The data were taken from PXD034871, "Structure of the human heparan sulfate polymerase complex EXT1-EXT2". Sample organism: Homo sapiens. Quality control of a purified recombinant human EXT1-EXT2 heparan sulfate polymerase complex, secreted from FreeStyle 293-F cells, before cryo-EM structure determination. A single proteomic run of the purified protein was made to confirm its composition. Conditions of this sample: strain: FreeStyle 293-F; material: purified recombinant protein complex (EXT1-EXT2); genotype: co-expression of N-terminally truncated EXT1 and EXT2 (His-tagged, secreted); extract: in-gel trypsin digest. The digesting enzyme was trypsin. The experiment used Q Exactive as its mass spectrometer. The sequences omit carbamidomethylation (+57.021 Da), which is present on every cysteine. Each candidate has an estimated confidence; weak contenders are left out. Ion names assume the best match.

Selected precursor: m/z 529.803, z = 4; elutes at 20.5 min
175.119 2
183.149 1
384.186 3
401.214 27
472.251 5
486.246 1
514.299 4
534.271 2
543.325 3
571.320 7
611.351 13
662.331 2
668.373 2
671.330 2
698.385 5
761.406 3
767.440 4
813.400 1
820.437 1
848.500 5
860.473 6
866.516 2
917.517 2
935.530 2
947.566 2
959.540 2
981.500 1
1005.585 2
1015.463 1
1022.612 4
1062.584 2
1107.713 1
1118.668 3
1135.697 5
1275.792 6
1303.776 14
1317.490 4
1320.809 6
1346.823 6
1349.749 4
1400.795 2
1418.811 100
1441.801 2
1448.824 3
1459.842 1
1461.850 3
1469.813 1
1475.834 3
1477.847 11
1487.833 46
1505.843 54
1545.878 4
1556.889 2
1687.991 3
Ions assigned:
175.119 → y1
384.186 → y3-NH3
401.214 → y3
472.251 → b4
514.299 → y4
543.325 → a5
571.320 → b5
611.351 → y5
668.373 → b6
698.385 → y6
767.440 → b7
848.500 → b8-H2O
866.516 → b8
981.500 → y9
1005.585 → b9-NH3
1022.612 → b9
1118.668 → b10-NH3
1135.697 → b10
1275.792 → a12
1303.776 → b12
1349.749 → y12
1400.795 → b13-H2O
1418.811 → b13
1448.824 → y13
1477.847 → a14
1487.833 → b14-H2O
1505.843 → b14
1545.878 → y14
Best match: SIRDVPVVRLPADSPIPER - 0.99
Modifications: none; Calculated monoisotopic mass: 2115.1800 Da; Intensity explained: 84%; Cleavages seen: 13 of 18; Source protein: Exostosin-2 (EXT2, Q93063); Protein positions: 62-80; Neutral mass: 2115.183 Da